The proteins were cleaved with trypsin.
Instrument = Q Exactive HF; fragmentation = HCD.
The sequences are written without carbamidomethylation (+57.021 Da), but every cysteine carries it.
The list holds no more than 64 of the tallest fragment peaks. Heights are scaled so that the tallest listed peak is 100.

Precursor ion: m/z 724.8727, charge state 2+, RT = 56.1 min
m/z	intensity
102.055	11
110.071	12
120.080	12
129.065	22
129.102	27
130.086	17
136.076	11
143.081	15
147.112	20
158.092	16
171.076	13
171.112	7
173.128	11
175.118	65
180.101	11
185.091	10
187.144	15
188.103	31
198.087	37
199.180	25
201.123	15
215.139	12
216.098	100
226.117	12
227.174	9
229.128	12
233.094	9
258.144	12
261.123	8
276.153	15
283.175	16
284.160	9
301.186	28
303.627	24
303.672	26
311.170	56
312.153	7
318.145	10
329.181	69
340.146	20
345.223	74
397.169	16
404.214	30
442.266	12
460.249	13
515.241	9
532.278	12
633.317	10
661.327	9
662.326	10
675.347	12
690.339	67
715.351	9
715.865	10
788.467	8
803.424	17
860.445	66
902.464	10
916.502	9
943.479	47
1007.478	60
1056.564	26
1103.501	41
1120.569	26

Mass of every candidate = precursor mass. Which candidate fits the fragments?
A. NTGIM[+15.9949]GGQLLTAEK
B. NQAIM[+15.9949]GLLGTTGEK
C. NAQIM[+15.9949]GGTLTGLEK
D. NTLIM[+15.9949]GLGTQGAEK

The answer is D.

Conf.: near certain, 99%
Ions assigned: 102.055: E immonium | 129.065: int(GA) | 129.102: y1-H2O | 130.086: y1-NH3 | 147.112: y1 | 171.112: int(GL) | 187.144: int(TL-CO) | 188.103: a2 | 198.087: b2-H2O | 199.180: int(LI-CO) | 215.139: int(TL) | 216.098: b2 | 227.174: int(LI) | 258.144: y2-H2O | 276.153: y2 | 301.186: a3 | 311.170: b3-H2O | 312.153: b3-NH3 | 318.145: int(IM[+15.9949]G) | 329.181: b3 | 404.214: y4 | 442.266: b4 | 515.241: y5-NH3 | 633.317: y6 | 690.339: y7 | 715.865: parent-H2O 2+ | 803.424: y8 | 860.445: y9 | 943.479: y10-CH4SO | 1007.478: y10 | 1056.564: y11-CH4SO | 1120.569: y11